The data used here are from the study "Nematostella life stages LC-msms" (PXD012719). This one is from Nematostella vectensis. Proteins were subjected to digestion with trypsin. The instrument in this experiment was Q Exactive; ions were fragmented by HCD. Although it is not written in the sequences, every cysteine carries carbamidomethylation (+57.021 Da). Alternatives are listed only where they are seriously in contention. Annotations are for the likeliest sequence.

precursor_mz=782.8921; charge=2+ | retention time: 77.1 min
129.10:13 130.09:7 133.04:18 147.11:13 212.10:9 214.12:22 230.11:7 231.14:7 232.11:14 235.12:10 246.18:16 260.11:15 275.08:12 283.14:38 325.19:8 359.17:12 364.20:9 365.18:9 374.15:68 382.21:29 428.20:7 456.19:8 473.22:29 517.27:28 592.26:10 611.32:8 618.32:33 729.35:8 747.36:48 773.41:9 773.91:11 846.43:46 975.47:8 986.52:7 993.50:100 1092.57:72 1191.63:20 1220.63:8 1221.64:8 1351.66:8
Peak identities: y9 (993.50), y10 (1092.57), b3 (374.15), y7 (747.36), y8 (846.43), y6 (618.32), b4 (473.22), y5 (517.27), b2 (214.12), y11 (1191.63), immonium C(cam) (133.04), CV internal (260.11), CV-28 internal (232.11), CVV internal (359.17), NC internal (275.08), y7-18^2+ (365.18), y12 (1351.66), y7-18 (729.35), b4-17 (456.19)
ID: VNCVVFVETPTSGR (99%)
Modifications: only the fixed ones; Chemical formula: C67H109N19O22S; Calculated mass: 1563.7715 Da; Mass error: -1.2 ppm; Matched intensity: 70%; Bonds covered: 8 of 13; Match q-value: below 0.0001; Source protein: UspA domain-containing protein (NEMVEDRAFT_v1g211421, A7SFD3); Residues the ladder does not order: V1-N2, P10-R14